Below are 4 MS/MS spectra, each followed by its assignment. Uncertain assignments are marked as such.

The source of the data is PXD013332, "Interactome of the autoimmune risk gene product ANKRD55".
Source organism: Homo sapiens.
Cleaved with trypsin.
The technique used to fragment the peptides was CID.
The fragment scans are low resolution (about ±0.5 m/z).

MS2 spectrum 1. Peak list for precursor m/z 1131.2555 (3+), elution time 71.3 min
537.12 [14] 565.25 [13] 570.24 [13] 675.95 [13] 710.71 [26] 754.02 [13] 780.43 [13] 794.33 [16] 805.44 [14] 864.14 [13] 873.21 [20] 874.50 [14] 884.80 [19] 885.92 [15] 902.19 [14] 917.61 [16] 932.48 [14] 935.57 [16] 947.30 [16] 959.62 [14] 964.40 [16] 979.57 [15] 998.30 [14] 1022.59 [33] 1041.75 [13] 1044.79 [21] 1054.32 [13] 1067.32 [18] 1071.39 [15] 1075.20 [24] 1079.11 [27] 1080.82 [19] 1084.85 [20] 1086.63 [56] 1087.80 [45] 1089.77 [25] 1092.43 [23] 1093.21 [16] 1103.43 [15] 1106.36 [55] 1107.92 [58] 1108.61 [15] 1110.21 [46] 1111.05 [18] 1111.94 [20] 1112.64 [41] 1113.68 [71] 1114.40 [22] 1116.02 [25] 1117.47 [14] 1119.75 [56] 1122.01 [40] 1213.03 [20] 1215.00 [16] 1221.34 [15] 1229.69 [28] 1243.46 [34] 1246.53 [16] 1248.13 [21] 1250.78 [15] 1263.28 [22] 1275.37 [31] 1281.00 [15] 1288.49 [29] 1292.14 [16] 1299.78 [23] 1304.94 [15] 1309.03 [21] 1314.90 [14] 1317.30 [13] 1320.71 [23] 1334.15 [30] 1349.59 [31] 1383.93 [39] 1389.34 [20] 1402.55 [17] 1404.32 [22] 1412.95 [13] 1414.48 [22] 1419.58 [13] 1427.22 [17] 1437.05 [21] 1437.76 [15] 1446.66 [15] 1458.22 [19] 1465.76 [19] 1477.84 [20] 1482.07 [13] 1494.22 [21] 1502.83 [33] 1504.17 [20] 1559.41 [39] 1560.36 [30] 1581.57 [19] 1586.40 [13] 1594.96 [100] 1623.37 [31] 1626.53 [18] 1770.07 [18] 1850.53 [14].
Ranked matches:
1. EKGFDQAPVVDEAGVILGM(ox)VTLGNM(ox)LSSLLAGK - 0.99
Modifications: oxidation on M19 and oxidation on M25
Order not shown by the fragments: E1-F4, D5-A7, D11-V20, T21-L22, G23-N24, M25-L29
Peak annotations: 873.21: b8; 935.57: y9; 1071.39: b10; 1106.36: y11; 1309.03: y26^2+; 1320.71: y13; 1465.76: y29^2+; 1502.83: b29^2+; 1559.41: b30^2+; 1594.96: b31^2+; 1623.37: b32^2+

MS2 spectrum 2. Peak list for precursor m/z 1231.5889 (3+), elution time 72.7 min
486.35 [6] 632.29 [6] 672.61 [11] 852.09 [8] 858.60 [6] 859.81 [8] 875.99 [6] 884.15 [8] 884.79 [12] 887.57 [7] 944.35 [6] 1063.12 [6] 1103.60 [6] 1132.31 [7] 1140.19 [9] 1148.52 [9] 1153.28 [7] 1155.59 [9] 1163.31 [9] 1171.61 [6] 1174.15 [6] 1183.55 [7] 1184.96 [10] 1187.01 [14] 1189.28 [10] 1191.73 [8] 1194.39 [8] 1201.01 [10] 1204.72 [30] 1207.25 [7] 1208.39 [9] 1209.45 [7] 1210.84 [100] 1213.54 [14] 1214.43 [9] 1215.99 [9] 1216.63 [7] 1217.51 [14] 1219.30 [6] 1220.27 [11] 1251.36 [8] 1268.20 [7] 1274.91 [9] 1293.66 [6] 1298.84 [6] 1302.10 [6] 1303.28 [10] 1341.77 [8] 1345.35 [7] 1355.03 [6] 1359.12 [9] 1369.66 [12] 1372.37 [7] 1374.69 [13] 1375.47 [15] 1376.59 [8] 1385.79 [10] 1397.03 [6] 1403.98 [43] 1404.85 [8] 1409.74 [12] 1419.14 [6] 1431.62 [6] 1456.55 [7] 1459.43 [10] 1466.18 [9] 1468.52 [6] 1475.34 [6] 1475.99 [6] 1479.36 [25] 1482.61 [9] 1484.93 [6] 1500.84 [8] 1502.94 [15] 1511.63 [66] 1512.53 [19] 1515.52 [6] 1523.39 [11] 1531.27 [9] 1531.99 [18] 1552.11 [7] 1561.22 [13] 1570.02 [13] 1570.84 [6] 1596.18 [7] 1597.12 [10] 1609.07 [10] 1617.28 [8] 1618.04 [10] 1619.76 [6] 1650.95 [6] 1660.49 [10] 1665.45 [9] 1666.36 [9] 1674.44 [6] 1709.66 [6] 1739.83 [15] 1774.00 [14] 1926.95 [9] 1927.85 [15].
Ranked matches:
1. SKEDLVSQGFTEFTIEDFHNTFM(ox)DLIEQVEK - 0.99
Modifications: oxidation on M23
Order not shown by the fragments: S1-D4, S7-Q8, F10-T11, T14-D17, F22-I26, E27-V29
Peak annotations: 486.35: y4-NH3; 632.29: y5; 884.15: y14^2+; 887.57: b8; 944.35: b9; 1103.60: y9-NH3; 1140.19: b29^3+; 1163.31: b20^2+; 1187.01: y19^2+; 1204.72: b21-H2O^2+; 1213.54: b21^2+; 1251.36: y20^2+; 1375.47: y22^2+; 1403.98: y23^2+; 1468.52: b13; 1482.61: y12; 1511.63: y25^2+; 1531.27: b26^2+; 1561.22: y26^2+; 1617.28: y27^2+; 1619.76: y13; 1774.00: b30^2+; 1926.95: b17

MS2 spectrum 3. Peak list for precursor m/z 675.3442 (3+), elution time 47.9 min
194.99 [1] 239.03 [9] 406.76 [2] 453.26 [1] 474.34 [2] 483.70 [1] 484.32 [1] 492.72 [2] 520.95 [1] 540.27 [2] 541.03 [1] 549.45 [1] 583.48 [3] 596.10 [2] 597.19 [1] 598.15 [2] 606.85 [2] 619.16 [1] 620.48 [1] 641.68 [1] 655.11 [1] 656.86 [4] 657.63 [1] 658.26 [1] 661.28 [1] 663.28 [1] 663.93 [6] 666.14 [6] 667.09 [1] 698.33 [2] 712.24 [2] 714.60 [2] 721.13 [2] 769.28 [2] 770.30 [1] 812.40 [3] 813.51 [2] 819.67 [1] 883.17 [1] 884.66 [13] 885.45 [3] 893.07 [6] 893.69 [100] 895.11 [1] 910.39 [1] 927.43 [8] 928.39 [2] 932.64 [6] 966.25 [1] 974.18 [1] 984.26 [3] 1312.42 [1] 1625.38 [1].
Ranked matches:
1. M(ox)QLHGEGSQDLSTKVHIK - 0.90
Modifications: oxidation on M1
Order not shown by the fragments: M1-E6, G7-Q9, D10-L11, S12-K18
Peak annotations: 656.86: y12^2+; 812.40: y7; 984.26: b9

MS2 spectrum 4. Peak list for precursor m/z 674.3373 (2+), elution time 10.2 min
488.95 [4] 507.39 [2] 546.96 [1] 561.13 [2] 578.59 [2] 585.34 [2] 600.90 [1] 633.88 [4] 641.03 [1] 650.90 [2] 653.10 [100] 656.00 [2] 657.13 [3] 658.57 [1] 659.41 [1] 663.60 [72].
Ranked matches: not identified